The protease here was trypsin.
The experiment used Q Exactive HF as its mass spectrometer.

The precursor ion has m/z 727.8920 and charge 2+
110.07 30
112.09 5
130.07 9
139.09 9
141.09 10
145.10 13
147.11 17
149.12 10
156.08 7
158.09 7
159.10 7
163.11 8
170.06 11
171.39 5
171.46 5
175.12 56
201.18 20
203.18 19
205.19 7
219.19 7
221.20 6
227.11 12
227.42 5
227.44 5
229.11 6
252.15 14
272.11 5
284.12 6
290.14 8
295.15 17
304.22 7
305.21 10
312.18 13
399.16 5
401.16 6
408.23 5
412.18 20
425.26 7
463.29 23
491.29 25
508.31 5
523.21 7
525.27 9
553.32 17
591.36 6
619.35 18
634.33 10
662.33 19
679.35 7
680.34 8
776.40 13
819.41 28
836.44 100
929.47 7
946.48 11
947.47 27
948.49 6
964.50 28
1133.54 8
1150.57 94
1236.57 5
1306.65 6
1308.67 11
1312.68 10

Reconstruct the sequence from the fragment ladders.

Precursor m/z = 727.8920, charge = 2+, neutral mass = 1453.769 Da.

y ions, from the C-terminus, starting at water plus a proton (19.018):
y1 175.12: +156.10 = R
y2 312.18: +137.06 = H
y3 425.26: +113.08 = L/I
y4 553.32: +128.06 = Q
y ion 836.44: +283.12 = a mass that would fit P + W
y ion 964.50: +128.06 = Q
Intact peptide (MH+) less the final y ion: 490.28 = W with the terminal +304.21

Reading from the N-terminal end, the b series starts at a proton (1.007):
b1 491.29: +490.28 = W with the terminal +304.21
b2 619.35: +128.06 = Q

Reading, N- to C-terminus: (itraq8)-WQ<283.12>QLHR (unresolved stretches are given as masses). Any L could be I.

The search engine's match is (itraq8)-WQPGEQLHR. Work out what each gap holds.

PGE weighs 283.117, for the gap of 283.12.
Peptide mass: 1453.773 Da (calculated).

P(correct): 99%
Peaks accounted for: 110.07 [Imm-H], 112.09 [Imm-R-NH3], 158.09 [y1-NH3], 175.12 [y1], 284.12 [int PGE], 295.15 [y2-NH3], 312.18 [y2], 408.23 [y3-NH3], 412.18 [int QPGE], 425.26 [y3], 463.29 [a1], 491.29 [b1], 525.27 [int PGEQL], 553.32 [y4], 591.36 [a2], 619.35 [b2], 662.33 [int PGEQLH], 819.41 [y7-NH3], 836.44 [y7], 946.48 [y8-H2O], 947.47 [y8-NH3], 964.50 [y8]